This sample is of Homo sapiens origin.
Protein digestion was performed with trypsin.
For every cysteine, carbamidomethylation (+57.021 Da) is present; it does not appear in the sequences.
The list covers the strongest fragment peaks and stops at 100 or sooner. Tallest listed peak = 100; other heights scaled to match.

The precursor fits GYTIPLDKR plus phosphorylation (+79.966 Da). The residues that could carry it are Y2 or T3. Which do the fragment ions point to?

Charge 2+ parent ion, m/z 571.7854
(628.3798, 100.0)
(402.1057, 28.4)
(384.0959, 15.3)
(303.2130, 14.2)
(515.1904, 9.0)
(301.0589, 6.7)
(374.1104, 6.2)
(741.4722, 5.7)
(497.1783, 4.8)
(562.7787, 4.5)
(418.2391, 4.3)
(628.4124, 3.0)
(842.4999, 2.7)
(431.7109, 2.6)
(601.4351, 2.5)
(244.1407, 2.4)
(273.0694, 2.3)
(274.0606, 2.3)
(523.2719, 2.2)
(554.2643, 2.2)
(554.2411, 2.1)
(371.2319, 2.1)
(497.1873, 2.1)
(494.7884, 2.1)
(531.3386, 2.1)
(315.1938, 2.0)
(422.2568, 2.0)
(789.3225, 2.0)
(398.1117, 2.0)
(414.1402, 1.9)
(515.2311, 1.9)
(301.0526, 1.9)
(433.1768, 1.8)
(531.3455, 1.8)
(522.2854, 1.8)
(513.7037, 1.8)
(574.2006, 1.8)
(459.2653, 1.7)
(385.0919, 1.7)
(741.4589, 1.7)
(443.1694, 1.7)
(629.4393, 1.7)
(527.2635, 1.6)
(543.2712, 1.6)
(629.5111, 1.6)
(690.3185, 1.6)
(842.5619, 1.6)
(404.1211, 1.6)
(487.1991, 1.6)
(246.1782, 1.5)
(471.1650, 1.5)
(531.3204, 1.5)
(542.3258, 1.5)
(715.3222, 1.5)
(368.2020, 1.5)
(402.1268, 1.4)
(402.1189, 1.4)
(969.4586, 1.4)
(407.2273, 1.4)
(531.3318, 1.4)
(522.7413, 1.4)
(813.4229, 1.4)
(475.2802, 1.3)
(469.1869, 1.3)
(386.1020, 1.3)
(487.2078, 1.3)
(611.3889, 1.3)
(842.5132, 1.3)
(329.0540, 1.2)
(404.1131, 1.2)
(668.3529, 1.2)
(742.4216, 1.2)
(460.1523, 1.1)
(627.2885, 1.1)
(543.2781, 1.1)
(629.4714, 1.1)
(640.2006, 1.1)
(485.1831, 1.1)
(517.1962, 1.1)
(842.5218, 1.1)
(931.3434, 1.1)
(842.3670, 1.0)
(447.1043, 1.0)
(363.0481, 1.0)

The residue carrying it is Y2: GY[Phospho]TIPLDKR. Y2 fits b2 at 301.0589 and y7 at 842.5132; the alternative, T3, fails to.

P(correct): 99%
Peak identities:
y5: 628.3798
b3: 402.1057
b3-H2O: 384.0959
y2: 303.2130
b4: 515.1904
b2: 301.0589
a3: 374.1104
b4-H2O: 497.1783
p-H2O 2+: 562.7787
y3: 418.2391
y6 2+: 371.2319
y6: 741.4589
y8 2+: 543.2712
y4: 531.3204
y7: 842.5132